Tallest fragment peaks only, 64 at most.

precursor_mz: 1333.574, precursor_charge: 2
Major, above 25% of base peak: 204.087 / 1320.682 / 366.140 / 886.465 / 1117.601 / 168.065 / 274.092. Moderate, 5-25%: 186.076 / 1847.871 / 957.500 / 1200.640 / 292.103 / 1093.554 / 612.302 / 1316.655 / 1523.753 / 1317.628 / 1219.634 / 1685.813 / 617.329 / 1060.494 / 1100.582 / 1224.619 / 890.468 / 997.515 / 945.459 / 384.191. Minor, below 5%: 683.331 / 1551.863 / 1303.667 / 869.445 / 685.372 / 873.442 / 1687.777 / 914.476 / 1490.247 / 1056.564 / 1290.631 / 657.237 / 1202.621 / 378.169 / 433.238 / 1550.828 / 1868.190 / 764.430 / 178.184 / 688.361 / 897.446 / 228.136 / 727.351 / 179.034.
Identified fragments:
ion	m/z
y4	433.24
y8	890.47
b2	228.14
b6	685.37
b8	914.48
y8-NH3	873.44
b8-NH3	897.45
ox HexNAc-2H2O	168.07
ox HexNAc-H2O	186.08
ox HexNAc	204.09
ox NeuAc-H2O	274.09
ox NeuAc	292.10
ox HexHexNAc	366.14
ox HexHexNAcNeuAc	657.24
Y0	1117.60
Y1	1320.68
Y2	1523.75
Y3	1685.81
Y4	1847.87
Likeliest peptide: VQPFN(+1548.54)VTQGK
P(correct): 0.90
Modifications: an N-glycan of composition HexNAc3Hex4NeuAc1 on N5; Chemical formula: C109H176N18O58; Cleavages seen: 3 of 9; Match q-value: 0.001; Protein match: Lysosome-associated membrane glycoprotein 2 (LAMP2, P13473); Protein positions: 352-361; Organism: Homo sapiens; Measured neutral mass: 2665.133 Da

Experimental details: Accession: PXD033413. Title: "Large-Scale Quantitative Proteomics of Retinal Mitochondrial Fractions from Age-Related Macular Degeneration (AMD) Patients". The sample was prepared from Homo sapiens. Recorded for this sample: material: retinal pigment epithelium, organelle-enriched fraction; clinical group: early AMD (Minnesota Grading System stage 2). Protease: trypsin. Instrument | Orbitrap Fusion Lumos.